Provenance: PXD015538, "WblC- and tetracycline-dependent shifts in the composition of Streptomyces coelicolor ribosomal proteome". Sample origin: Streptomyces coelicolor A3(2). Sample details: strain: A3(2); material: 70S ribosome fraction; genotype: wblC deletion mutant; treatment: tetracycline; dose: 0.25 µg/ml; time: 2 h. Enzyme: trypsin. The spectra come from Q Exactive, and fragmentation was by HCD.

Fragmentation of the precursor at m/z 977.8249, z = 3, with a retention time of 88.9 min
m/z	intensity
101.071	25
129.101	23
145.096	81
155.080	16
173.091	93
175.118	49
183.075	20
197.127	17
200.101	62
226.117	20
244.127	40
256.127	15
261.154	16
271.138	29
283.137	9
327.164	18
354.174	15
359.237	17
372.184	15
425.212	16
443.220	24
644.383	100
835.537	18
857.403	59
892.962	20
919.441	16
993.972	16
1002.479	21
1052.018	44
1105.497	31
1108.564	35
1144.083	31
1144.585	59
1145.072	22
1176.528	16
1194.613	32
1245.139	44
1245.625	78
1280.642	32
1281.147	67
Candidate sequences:
1. TAAQATTALVQRPFEGLAGEC(+57.02)DWVALR (99%)
PTMs: carbamidomethylation on C21
Explained intensity: 77%
Bonds covered: 15 of 26
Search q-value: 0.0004
Interpreted peaks: 101.071 imm. Q | 145.096 a2+ | 155.080 b2-H2O+ | 173.091 b2+ | 175.118 y1+ | 200.101 internal AQ | 226.117 b3-H2O+ | 244.127 b3+ | 271.138 internal AAQ | 354.174 b4-H2O+ | 359.237 y3+ | 372.184 b4+ | 425.212 b5-H2O+ | 443.220 b5+ | 644.383 y5+ | 919.441 y7+ | 993.972 y17-NH3++ | 1002.479 y17++ | 1052.018 y18++ | 1105.497 y9+ | 1108.564 y19++ | 1144.083 y20++ | 1144.585 y20++ M+1 | 1176.528 y10+ | 1194.613 y21++ | 1245.139 y22++ | 1280.642 y23++ | 1281.147 y23++ M+1